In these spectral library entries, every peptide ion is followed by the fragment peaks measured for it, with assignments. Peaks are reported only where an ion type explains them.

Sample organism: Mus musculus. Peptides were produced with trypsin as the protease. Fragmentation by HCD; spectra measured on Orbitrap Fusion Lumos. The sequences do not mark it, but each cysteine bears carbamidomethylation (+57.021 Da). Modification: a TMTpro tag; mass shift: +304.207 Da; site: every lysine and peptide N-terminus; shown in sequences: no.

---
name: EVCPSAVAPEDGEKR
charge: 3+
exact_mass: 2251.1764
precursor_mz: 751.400
m_z: [175.12, 304.21, 305.22, 397.25, 434.26, 533.33, 665.36, 693.36, 793.49, 1134.61, 1205.65]
height: [0.522, 0.183, 0.480, 0.308, 1.000, 0.502, 0.284, 0.532, 0.292, 0.527, 0.279]
ann: ["y1", "y2(2+)", "whole tag", "y4(2+)", "b1", "b2", "a3", "b3", "y4", "y7", "y8"]
Est. probability: 0.99

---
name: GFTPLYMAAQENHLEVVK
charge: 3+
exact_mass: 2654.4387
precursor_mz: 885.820
m_z: [110.07, 120.08, 136.08, 244.09, 251.15, 305.21, 362.24, 374.21, 451.32, 481.31, 494.24, 509.30, 514.82, 550.39, 582.36, 592.34, 610.35, 649.46, 760.48, 778.50, 820.49, 882.94, 883.44, 891.58, 955.56, 983.55, 1004.00, 1004.50, 1023.55, 1028.64, 1053.53, 1114.60, 1142.68, 1185.63, 1256.67, 1513.78, 1627.81]
height: [0.696, 0.095, 0.870, 0.137, 0.143, 0.327, 0.207, 0.114, 1.000, 0.104, 0.106, 0.317, 0.103, 0.652, 0.093, 0.084, 0.779, 0.511, 0.117, 0.830, 0.785, 0.173, 0.212, 0.502, 0.171, 0.539, 0.207, 0.366, 0.085, 0.163, 0.115, 0.325, 0.093, 0.266, 0.188, 0.080, 0.107]
ann: ["Imm-H", "Imm-F", "Imm-Y", "internal-EN", "internal-HL", "whole tag", "b1", "internal-PLY", "y1", "a2", "internal-ENHL", "b2", "y6(2+)", "y2", "a3", "b3-H2O", "b3", "y3", "y4-H2O", "y4", "b5", "b13(2+)", "b13(2+) isotope", "y5", "a6", "b6", "b15(2+)", "b15(2+) isotope", "y15(2+)", "y6", "b16(2+)", "b7", "y7", "b8", "b9", "b11", "b12"]
Est. probability: 0.99